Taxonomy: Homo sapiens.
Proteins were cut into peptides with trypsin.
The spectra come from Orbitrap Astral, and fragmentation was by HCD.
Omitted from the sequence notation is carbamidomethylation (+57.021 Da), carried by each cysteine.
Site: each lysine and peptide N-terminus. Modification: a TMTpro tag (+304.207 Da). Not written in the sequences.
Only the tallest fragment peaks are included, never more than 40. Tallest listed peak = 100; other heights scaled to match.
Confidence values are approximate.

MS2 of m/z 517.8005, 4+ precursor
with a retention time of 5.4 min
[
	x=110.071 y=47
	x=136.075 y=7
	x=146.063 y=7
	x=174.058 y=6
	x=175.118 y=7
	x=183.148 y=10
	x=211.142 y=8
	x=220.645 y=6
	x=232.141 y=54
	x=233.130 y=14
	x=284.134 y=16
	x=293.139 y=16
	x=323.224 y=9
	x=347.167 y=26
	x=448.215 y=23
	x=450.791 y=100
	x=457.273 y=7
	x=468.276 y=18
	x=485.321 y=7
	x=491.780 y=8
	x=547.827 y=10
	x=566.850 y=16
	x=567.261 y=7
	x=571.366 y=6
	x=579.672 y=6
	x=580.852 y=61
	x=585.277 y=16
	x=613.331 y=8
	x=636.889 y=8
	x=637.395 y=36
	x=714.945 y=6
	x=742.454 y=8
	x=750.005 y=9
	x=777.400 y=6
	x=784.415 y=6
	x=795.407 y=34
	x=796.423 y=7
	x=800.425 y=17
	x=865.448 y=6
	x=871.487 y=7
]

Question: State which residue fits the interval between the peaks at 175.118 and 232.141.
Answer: Difference 57.023, in line with glycine (G) (residue mass 57.021).

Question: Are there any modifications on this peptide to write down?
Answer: Yes, the peptide bears deamidation on N10.

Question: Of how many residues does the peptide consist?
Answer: 12 residues long.

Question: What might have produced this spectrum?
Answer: YKPYLPLHTN(+0.98)GR
Conf.: confident, 99%

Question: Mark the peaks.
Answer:
* 110.071 = immonium H
* 136.075 = immonium Y
* 175.118 = y1
* 183.148 = internal LP-CO
* 211.142 = internal LP
* 232.141 = y2
* 284.134 = y5-H2O²⁺
* 293.139 = y5²⁺
* 347.167 = y3
* 448.215 = y4
* 450.791 = b2²⁺
* 468.276 = b1
* 567.261 = y5-H2O
* 580.852 = b4²⁺
* 585.277 = y5
* 637.395 = b5²⁺
* 742.454 = b7²⁺
* 777.400 = y7-H2O
* 795.407 = y7

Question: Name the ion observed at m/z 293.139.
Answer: m/z 293.139 is y5²⁺: the last 5 residues (HTNGR), charge 2+.

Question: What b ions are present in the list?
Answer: b1, b2, b4, b5 and b7.